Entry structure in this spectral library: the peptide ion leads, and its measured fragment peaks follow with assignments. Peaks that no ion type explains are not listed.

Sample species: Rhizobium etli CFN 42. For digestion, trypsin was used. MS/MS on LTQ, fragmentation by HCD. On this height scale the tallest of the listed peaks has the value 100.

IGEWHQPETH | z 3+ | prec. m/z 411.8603
110.072   77 [Imm-H];
143.118   10 [a2];
156.077   100 [y1];
159.092   48 [Imm-W];
171.113   10 [b2];
239.115   18 [y2-H2O];
257.125   53 [y2];
374.673   24 [y6(2+)];
452.205   15 [internal WHQ];
459.201   14 [y7-NH3(2+)];
467.713   16 [y7(2+)];
483.221   76 [y4];
510.211   22 [internal GEWH];
560.745   30 [y9(2+)];
594.252   36 [y5-NH3];
748.340   20 [y6]
Est. probability: 0.99

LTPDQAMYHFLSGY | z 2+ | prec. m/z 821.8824
110.072   47 [Imm-H];
120.081   56 [Imm-F];
136.076   70 [Imm-Y];
182.082   78 [y1];
187.145   100 [a2];
197.129   23 [b2-H2O];
215.140   69 [b2];
239.103   57 [y2];
326.135   52 [y3];
341.147   78 [internal PDQ];
412.184   34 [internal PDQA];
448.198   22 [internal YHF];
538.257   25 [b5-NH3];
706.288   28 [internal PDQAMY];
714.818   87 [y12(2+)];
723.347   64 [y6];
886.409   42 [y7];
1017.452   44 [y8];
1088.481   56 [y9];
1199.524   36 [y10-NH3];
1216.543   33 [y10];
1331.575   57 [y11];
1428.628   95 [y12]
Est. probability: 0.99

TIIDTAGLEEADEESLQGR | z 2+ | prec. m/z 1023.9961
175.119   24 [y1];
187.144   53 [a2];
201.124   4 [internal SL];
215.140   44 [b2];
229.118   8 [internal ID];
232.141   26 [y2];
312.156   8 [internal IDT-H2O];
328.222   4 [b3];
330.166   13 [internal IDT];
345.141   4 [internal DTAG];
360.200   15 [y3];
443.249   5 [b4];
458.225   10 [internal ESLQ];
473.283   4 [y4];
560.317   21 [y5];
654.348   11 [b7-H2O];
672.359   7 [b7];
689.358   11 [y6];
767.433   5 [b8-H2O];
818.401   30 [y7];
933.428   31 [y8];
1004.466   45 [y9];
1115.498   5 [y10-H2O];
1133.509   62 [y10];
1244.537   14 [y11-H2O];
1262.550   86 [y11];
1375.633   25 [y12];
1432.656   100 [y13];
1503.693   40 [y14];
1604.749   20 [y15];
1719.765   24 [y16]
Est. probability: 0.99